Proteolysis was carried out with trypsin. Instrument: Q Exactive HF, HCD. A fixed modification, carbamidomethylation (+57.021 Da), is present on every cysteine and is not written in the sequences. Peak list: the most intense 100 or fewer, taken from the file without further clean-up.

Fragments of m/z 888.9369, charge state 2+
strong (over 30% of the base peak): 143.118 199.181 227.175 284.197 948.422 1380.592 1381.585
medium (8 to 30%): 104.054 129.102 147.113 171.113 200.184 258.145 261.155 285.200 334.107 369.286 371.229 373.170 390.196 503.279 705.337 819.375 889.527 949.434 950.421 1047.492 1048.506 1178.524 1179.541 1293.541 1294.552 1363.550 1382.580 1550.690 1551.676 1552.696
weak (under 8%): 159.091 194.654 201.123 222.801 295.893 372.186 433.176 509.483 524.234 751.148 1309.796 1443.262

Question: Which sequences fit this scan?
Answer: ILGISDMVENSDLENK (confident)

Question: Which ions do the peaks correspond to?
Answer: y1 = 147.113 | y2 = 261.155 | y3 = 390.196 | y4 = 503.279 | y6 = 705.337 | y7 = 819.375 | y8 = 948.422 | y9 = 1047.492 | y10 = 1178.524 | y11 = 1293.541 | y12 = 1380.592 | y14 = 1550.690 | b2 = 227.175 | b3 = 284.197 | y1-H2O = 129.102 | y3-H2O = 372.186 | y3-NH3 = 373.170 | y12-NH3 = 1363.550 | a2 = 199.181 | internal LG-CO = 143.118 | internal LG = 171.113 | internal IS = 201.123 | internal GIS = 258.145 | internal SDM = 334.107 | internal LGIS = 371.229 | internal SDMV = 433.176 | Imm-M = 104.054 | a2 13C = 200.184 | b3 13C = 285.200 | y8 13C = 949.434 | y11 13C = 1294.552 | y12 13C = 1381.585 | y12 13C2 = 1382.580

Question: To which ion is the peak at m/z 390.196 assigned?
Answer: m/z 390.196 is identified as y3, representing the last 3 residues (ENK), charge 1+.